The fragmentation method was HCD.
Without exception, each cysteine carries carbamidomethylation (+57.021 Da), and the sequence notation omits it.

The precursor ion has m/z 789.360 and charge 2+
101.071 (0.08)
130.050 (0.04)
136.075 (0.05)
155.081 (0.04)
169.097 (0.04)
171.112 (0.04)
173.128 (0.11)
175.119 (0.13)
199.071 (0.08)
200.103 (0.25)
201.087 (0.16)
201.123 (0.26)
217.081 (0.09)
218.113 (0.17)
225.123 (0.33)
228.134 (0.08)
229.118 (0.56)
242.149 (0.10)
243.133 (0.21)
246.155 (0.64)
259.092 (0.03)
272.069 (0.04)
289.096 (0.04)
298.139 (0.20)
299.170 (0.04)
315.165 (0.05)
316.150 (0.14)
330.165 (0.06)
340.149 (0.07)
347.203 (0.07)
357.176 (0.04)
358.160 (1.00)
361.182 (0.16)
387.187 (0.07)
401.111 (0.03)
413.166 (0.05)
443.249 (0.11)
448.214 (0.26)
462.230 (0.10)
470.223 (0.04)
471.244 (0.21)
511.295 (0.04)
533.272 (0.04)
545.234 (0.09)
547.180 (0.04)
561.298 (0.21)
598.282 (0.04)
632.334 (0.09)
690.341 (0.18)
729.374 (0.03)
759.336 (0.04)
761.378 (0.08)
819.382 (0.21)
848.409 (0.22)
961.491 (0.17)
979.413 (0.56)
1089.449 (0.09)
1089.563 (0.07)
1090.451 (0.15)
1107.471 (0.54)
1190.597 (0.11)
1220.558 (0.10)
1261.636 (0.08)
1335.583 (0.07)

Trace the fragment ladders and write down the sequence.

In neutral form, the 2+ precursor at m/z 789.360 has a mass of 1576.705 Da.

y ladder from the C-terminus, baseline water + proton = 19.018:
y1 175.119: +156.101 = R
y2 246.155: +71.036 = A
y3 361.182: +115.027 = D
y4 448.214: +87.032 = S
y5 561.298: +113.084 = L/I
y6 690.341: +129.043 = E
y7 819.382: +129.041 = E
y8 979.413: +160.031 = C(+57.02)
y9 1107.471: +128.058 = Q
y10 1220.558: +113.087 = L/I
y11 1335.583: +115.025 = D
From the end of the y ladder to the whole peptide (MH+): 242.13 = a gap, perhaps E + L/I, or K + N

b ladder from the N-terminus, baseline proton = 1.007:
b1 130.050: +129.043 = a mass that would fit E
b2 243.133: +113.083 = L/I
b3 358.160: +115.027 = D
b4 471.244: +113.084 = L/I
b6 759.336: +288.092 = a gap, perhaps C(+57.02) + Q

Sequence with mass gaps: [129.043]LDLQCEELSDAR. L stands for leucine or isoleucine, which have the same mass.

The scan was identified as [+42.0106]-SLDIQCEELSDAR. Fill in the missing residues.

[+42.0106]-S weighs 129.043, for the gap of 129.043.
Calculated mass 1576.704 Da; observed 1576.705 Da.

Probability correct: 99%
Peak annotations:
- 101.071: immonium Q
- 130.050: b1
- 173.128: int. LS-28
- 175.119: y1
- 201.123: int. LS
- 225.123: b2-18
- 229.118: int. LD
- 242.149: int. IQ
- 243.133: b2
- 246.155: y2
- 259.092: int. EE
- 289.096: int. QC
- 298.139: int. LSD-18
- 316.150: int. LSD
- 330.165: a3
- 340.149: b3-18
- 357.176: int. DIQ
- 358.160: b3
- 361.182: y3
- 387.187: int. LSDA
- 443.249: a4
- 448.214: y4
- 471.244: b4
- 545.234: y9-18^2+
- 547.180: int. QCEE
- 561.298: y5
- 690.341: y6
- 759.336: b6
- 819.382: y7
- 979.413: y8
- 1090.451: y9-17
- 1107.471: y9
- 1220.558: y10
- 1335.583: y11